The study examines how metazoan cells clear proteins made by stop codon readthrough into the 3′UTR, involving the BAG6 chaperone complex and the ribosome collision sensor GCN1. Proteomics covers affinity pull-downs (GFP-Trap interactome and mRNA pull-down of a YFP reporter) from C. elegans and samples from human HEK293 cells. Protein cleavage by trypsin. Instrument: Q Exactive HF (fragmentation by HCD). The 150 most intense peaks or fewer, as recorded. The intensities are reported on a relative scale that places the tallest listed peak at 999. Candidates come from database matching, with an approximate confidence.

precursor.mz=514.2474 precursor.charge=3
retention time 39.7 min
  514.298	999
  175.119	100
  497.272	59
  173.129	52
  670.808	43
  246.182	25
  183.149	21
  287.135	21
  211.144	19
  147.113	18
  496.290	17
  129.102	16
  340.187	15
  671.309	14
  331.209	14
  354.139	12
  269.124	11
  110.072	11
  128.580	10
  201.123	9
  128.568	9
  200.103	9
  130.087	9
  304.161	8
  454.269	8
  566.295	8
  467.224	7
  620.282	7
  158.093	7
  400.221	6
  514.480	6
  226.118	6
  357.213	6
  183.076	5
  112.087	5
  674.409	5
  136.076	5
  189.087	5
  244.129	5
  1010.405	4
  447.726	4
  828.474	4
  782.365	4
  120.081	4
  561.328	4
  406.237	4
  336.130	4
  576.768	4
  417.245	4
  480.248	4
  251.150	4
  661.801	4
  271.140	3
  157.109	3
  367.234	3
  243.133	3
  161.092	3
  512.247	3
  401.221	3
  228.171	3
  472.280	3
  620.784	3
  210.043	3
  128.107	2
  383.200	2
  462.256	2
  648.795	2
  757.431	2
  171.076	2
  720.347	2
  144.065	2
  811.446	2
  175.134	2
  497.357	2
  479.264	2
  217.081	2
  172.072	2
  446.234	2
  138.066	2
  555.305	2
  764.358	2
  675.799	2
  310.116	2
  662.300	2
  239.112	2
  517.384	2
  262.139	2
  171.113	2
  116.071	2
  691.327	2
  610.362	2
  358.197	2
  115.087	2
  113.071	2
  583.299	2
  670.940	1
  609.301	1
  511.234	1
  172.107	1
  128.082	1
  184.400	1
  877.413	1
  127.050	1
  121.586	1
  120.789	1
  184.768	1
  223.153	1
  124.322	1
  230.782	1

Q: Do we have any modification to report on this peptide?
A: No.

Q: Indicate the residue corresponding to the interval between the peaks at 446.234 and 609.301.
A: The two peaks differ by 163.067; this matches tyrosine (Y), residue mass 163.063.

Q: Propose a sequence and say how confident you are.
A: TVTSEEERYDGVR - near certain

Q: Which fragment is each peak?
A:
y1	175.119
a2	173.129
y11^2	670.808
y11^2 13C	671.309
y3	331.209
b2	201.123
y10^2	620.282
y1-NH3	158.093
Imm-R-NH3	112.087
Imm-Y	136.076
y7^2	447.726
y9^2	576.768
y11-H2O^2	661.801
y1-H2O	157.109
y8^2	512.247
y10^2 13C	620.784
y6^2	383.200
y12^2	720.347
y4	446.234
y11-H2O^2 13C	662.300
y5	609.301
y7-NH3	877.413
Apparently also in the isolation window: DTHLVTDVK, 2+, precursor 514.28. Ions: y1 147.113, b2 217.081, y2 246.182, b3 354.139, y4 462.256, b4 467.224, y5 561.328, b5 566.295, y6 674.409, b7 782.365